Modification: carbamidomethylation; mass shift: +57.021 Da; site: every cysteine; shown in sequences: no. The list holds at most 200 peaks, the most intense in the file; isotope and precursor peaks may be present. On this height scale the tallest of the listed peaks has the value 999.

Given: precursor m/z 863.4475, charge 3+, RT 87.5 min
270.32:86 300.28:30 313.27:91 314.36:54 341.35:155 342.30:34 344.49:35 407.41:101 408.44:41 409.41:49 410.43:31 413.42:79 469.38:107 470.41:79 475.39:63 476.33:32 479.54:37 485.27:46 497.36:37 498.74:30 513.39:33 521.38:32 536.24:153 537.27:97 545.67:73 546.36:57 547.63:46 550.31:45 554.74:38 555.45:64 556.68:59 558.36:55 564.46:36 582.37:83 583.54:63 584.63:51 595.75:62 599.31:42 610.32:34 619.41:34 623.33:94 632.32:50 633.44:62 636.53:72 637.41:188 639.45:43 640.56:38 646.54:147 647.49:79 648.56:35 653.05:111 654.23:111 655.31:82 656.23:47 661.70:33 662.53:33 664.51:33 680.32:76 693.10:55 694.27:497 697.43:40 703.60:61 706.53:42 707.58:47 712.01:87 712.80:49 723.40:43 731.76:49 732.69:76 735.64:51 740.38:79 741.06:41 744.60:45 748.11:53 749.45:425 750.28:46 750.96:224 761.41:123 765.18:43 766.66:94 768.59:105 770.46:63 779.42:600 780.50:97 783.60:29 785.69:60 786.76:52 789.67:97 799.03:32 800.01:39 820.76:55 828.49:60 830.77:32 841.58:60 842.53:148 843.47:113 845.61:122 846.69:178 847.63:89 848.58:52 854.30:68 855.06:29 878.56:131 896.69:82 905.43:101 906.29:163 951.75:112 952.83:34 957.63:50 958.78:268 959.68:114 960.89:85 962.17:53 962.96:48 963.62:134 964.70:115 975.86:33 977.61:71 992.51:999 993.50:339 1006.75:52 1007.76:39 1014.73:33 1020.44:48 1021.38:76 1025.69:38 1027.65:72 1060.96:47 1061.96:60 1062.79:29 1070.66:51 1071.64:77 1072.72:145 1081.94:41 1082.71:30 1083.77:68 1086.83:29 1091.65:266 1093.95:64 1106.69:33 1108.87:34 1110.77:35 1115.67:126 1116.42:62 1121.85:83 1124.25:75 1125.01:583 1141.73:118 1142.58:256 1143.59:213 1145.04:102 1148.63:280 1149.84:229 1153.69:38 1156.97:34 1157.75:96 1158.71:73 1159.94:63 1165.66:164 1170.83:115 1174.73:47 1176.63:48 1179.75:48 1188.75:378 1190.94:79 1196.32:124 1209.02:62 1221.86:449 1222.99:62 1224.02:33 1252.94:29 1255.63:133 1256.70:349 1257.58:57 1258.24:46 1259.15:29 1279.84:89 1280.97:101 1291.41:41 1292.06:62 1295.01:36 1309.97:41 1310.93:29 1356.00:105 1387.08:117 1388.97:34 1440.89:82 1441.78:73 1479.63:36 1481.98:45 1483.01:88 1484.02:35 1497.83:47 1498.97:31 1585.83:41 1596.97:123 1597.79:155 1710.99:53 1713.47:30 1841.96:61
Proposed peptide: IVGAPPTIDVGSTTMGVNVDQEFIK, probability 0.99
Mods: none | Mass error: +0.1 ppm | Backbone bonds with an ion: 12 of 24 | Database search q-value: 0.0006 | Precursor neutral mass: 2587.321 Da
Fragment ions:
b3+	270.32
a4+	313.27
b4+	341.35
y3+	407.41
y4+	536.24
b14-H2O++	646.54
b15-H2O++	712.01
b8+ or b16++	749.45
y6-H2O+	761.41
y6+	779.42
y6+ isotope	780.50
y7+	878.56
b19-H2O++	896.69
b19++	905.43
b10+	963.62
y8+	992.51
y8+ isotope	993.50
y9+ or b22++	1091.65
y21-H2O++	1115.67
y21++	1125.01
y10+	1148.63
y23++	1188.75
b24++	1221.86
b15+	1440.89
b15+ isotope	1441.78
b16+	1497.83
b16+ isotope	1498.97
b17+	1596.97
b18+	1710.99

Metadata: The sample analysed here came from Myxococcus xanthus DK 1622. Conditions of this sample: strain: DK1622; material: colony cells from interaction zone; medium: CTT agar (1.5%); pairing: wild type with wild type (non-boundary); genotype: wild type. Protein digestion was performed with trypsin. MS/MS on LTQ Orbitrap Velos, fragmentation by CID. Fragment tolerance: 0.5 m/z.